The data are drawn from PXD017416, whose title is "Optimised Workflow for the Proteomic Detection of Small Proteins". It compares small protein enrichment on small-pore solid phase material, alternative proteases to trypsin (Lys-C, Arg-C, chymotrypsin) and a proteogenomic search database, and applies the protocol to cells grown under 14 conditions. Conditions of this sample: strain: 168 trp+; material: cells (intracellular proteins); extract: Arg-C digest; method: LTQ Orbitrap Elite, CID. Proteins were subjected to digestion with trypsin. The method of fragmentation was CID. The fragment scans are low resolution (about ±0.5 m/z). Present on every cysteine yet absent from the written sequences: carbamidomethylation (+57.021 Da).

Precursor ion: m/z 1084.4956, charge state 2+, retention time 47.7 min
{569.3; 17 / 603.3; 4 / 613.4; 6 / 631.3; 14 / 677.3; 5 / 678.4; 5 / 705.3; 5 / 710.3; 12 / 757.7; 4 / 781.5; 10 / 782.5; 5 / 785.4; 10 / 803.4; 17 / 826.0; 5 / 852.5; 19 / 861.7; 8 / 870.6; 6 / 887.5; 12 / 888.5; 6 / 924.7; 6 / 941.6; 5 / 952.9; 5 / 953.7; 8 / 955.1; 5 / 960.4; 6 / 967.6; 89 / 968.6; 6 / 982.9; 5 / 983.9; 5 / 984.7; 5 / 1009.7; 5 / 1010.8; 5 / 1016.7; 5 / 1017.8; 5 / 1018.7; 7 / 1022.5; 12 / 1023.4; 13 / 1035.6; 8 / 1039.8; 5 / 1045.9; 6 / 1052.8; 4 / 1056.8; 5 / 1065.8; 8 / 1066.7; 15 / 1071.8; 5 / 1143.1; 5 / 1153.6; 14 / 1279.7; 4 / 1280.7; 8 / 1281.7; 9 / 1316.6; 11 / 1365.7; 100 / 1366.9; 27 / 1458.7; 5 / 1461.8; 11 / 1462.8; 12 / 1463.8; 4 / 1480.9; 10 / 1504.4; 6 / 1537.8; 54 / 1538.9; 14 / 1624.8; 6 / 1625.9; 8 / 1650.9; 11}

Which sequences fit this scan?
{"FSPDAIGDPDMGIAAEYTAAR": "99%"}

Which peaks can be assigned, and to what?
m/z 603.3: a6
m/z 613.4: b6-H2O
m/z 631.3: b6
m/z 710.3: y6
m/z 781.5: y7
m/z 782.5: y7 M+1
m/z 785.4: b8-H2O
m/z 803.4: b8
m/z 826.0: y16^2
m/z 852.5: y8
m/z 861.7: y17^2
m/z 967.6: y19^2
m/z 1022.5: y10
m/z 1153.6: y11
m/z 1316.6: b13
m/z 1365.7: y13
m/z 1366.9: y13 M+1
m/z 1458.7: b15
m/z 1462.8: y14-H2O
m/z 1480.9: y14
m/z 1537.8: y15
m/z 1538.9: y15 M+1
m/z 1650.9: y16

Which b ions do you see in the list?
b6, b8, b13 and b15.

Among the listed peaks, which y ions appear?
y6, y7, y8, y10, y11, y13, y14, y15, y16, y17 and y19.

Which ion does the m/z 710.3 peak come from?
What appears at m/z 710.3 is y6, namely the last 6 residues (EYTAAR), charge 1+.